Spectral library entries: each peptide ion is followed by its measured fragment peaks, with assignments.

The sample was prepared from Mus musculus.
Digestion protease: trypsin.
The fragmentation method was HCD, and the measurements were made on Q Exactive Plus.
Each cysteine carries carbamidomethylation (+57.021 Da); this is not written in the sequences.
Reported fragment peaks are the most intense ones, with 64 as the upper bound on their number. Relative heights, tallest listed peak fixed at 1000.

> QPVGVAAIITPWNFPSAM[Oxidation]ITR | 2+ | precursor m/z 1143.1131
• 159.091, 115 W immonium
• 175.119, 142 y1
• 208.107, 233 b2-H2O
• 228.135, 77 int(GVA)
• 228.170, 133
• 280.164, 93
• 299.172, 79 int(GVAA)
• 308.160, 173 b3-NH3
• 325.186, 181 b3
• 353.217, 98 int(PVGV)
• 364.197, 101 b4-H2O
• 365.181, 474 b4-NH3
• 424.256, 78 int(PVGVA)
• 435.271, 106
• 436.255, 607
• 463.266, 170 b5-H2O
• 464.249, 954 b5-NH3
• 481.276, 95 b5
• 495.292, 136 int(PVGVAA)
• 510.293, 89
• 534.302, 139 b6-H2O
• 535.286, 958 b6-NH3
• 552.314, 84 b6
• 605.340, 162 b7-H2O
• 606.324, 656 b7-NH3
• 608.378, 146
• 623.350, 186 b7
• 710.403, 82
• 718.426, 156 b8-H2O
• 719.418, 148
• 727.411, 183 y7-CH4SO
• 736.435, 167 b8
• 744.407, 85
• 791.407, 231 y7
• 831.510, 99 b9-H2O
• 870.436, 110
• 874.477, 79 y8-CH4SO
• 932.561, 97 b10-H2O
• 933.533, 96 b10-NH3
• 938.473, 83 y8
• 1052.523, 78 y9
• 1102.104, 847
• 1134.103, 422 parent-H2O++
• 1212.597, 79
• 1271.651, 1000 y11-CH4SO
• 1287.671, 106
• 1328.674, 128
• 1335.648, 742 y11
• 1372.698, 578 y12-CH4SO
• 1436.696, 471 y12
• 1439.722, 100
• 1485.780, 701 y13-CH4SO
• 1549.780, 511 y13
• 1598.865, 363 y14-CH4SO
• 1600.816, 84
• 1662.858, 222 y14
• 1669.902, 320 y15-CH4SO
• 1671.843, 110
• 1733.900, 175 y15
• 1740.940, 385 y16-CH4SO
• 1804.936, 202 y16
• 1897.035, 140 y18-CH4SO
• 1996.105, 109 y19-CH4SO
• 1997.078, 98
Confidence in the match: 0.99

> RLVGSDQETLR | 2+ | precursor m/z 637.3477
• 101.071, 81 Q immonium
• 102.055, 82 E immonium
• 104.053, 90
• 110.071, 212
• 120.081, 234
• 129.102, 397
• 130.086, 159
• 136.075, 124
• 147.113, 408
• 157.109, 86 y1-H2O
• 158.092, 82 y1-NH3
• 175.119, 456 y1
• 184.071, 247
• 185.091, 81
• 185.164, 162
• 187.144, 311
• 199.108, 97
• 202.082, 180
• 203.101, 83
• 210.087, 109
• 215.138, 527
• 227.103, 102
• 227.116, 90
• 240.133, 98
• 245.126, 88
• 255.108, 192
• 258.144, 258
• 272.171, 99
• 276.155, 403
• 277.118, 250
• 278.152, 251
• 288.202, 188 y2
• 294.181, 107
• 317.185, 84
• 360.158, 271
• 362.207, 267
• 377.193, 207
• 389.251, 107 y3
• 393.179, 131
• 414.246, 97
• 423.223, 964
• 491.261, 113
• 501.753, 347
• 509.219, 104
• 522.273, 234
• 530.741, 107
• 577.309, 121
• 580.276, 85
• 615.336, 90
• 619.355, 88
• 620.303, 81
• 628.341, 535 b6
• 628.832, 581 parent-NH3++
• 646.350, 297 y5
• 648.344, 178
• 742.360, 111
• 760.373, 96
• 776.402, 457
• 885.442, 127 b8
• 905.443, 284
• 986.482, 92 b9
• 1002.497, 1000
• 1060.475, 112
• 1117.586, 98 y10
Confidence in the match: 0.99